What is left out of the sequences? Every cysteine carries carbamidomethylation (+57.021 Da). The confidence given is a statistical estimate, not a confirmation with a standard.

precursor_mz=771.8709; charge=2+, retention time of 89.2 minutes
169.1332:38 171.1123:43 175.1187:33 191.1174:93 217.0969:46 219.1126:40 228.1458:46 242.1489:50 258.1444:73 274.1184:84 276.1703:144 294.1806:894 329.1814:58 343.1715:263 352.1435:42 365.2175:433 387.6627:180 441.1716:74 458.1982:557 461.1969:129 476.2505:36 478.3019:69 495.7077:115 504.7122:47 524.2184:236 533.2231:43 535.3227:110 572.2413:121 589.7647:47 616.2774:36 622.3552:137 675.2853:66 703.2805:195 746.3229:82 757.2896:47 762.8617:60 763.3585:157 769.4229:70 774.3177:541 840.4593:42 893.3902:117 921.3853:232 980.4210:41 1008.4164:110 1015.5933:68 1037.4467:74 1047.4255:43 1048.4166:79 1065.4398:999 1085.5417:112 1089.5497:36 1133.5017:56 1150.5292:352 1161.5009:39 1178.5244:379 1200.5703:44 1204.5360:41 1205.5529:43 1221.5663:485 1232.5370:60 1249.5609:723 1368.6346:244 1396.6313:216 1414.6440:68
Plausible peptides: {"RADDNMAFSGLAFK": "99%"}
Modified residues: none | Mass error: -1.6 ppm | From protein: Elongation factor G (fusA, Q5LMR4) | Location: 316-329 | Species: Ruegeria pomeroyi | Neutral mass: 1541.727 Da | Residues whose order the peaks leave open: R1-A2
Interpreted peaks: 294.1806 [y2], 365.2175 [y3], 478.3019 [y4], 535.3227 [y5], 622.3552 [y6], 769.4229 [y7], 840.4593 [y8], 1085.5417 [y10], 1200.5703 [y11], 228.1458 [b2], 343.1715 [b3], 458.1982 [b4], 572.2413 [b5], 703.2805 [b6], 774.3177 [b7], 387.6627 [b7 2+], 921.3853 [b8], 461.1969 [b8 2+], 1008.4164 [b9], 504.7122 [b9 2+], 1065.4398 [b10], 533.2231 [b10 2+], 1178.5244 [b11], 589.7647 [b11 2+], 1249.5609 [b12], 1396.6313 [b13], 276.1703 [y2-H2O], 441.1716 [b4-NH3], 757.2896 [b7-NH3], 495.7077 [b9-H2O 2+], 1047.4255 [b10-H2O], 1048.4166 [b10-NH3], 524.2184 [b10-H2O 2+], 1161.5009 [b11-NH3], 1232.5370 [b12-NH3], 616.2774 [b12-H2O 2+], 675.2853 [a6], 746.3229 [a7], 893.3902 [a8], 980.4210 [a9], 1037.4467 [a10], 1150.5292 [a11], 1221.5663 [a12], 1368.6346 [a13], 762.8617 [precursor-H2O 2+], 763.3585 [precursor-NH3 2+], 171.1123 [internal GL], 191.1174 [internal AF-CO], 219.1126 [internal AF], 242.1489 [internal GLA], 258.1444 [internal SGL], 329.1814 [internal SGLA]

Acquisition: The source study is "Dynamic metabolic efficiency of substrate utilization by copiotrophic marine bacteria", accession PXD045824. Organisms in this study: Alteromonas macleodii and Ruegeria pomeroyi DSS-3. Sample conditions: strain: DSS-3; material: cells; medium: glucose + acetate. The protease here was trypsin. Source instrument: Orbitrap Fusion.